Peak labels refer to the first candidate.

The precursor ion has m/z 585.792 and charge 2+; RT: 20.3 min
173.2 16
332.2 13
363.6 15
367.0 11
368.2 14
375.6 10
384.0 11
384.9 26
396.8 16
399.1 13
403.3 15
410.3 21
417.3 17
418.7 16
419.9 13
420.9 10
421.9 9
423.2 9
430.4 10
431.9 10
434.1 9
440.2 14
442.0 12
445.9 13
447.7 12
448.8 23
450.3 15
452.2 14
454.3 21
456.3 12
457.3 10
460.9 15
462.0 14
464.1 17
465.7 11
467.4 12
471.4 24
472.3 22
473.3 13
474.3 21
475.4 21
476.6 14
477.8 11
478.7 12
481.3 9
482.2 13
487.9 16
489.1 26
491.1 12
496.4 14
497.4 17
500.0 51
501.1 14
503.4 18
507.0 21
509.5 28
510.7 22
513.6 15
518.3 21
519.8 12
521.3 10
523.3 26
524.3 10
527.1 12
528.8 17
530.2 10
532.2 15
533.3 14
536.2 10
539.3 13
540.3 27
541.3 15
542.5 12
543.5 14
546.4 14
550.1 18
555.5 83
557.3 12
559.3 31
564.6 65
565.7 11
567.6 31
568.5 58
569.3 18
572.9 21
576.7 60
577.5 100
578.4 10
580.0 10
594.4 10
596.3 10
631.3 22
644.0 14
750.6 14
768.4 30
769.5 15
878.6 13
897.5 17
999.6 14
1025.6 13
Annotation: y3 +GKK = 332.2, y5 +EA = 532.2, y6 +V = 631.3, y8 +EH = 897.5, y9^2 +T = 500.0, b1 +(carb)-E = 173.2, b4 +TEH = 540.3, y4 or b3 = 403.3, y7 or b6 = 768.4, precursor-H2O^2 = 576.7
Candidate sequences:
* (carb)-ETEHVEAGKK [about even]
Observed mass: 1169.569 Da

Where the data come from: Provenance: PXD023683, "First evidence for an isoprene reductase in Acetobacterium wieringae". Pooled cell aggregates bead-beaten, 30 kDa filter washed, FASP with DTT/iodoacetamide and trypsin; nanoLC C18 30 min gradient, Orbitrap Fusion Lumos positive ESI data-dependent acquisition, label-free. Recorded for this sample: organism: enrichment culture (Acetobacterium wieringae and Comamonas sp.); material: cells; medium: H2/bicarbonate minimal medium; treatment: no isoprene; time: 10 days. Enzyme: trypsin. Spectra from Orbitrap Fusion Lumos, fragmentation method HCD. Fragment masses are of low resolution, good to about 0.5 m/z.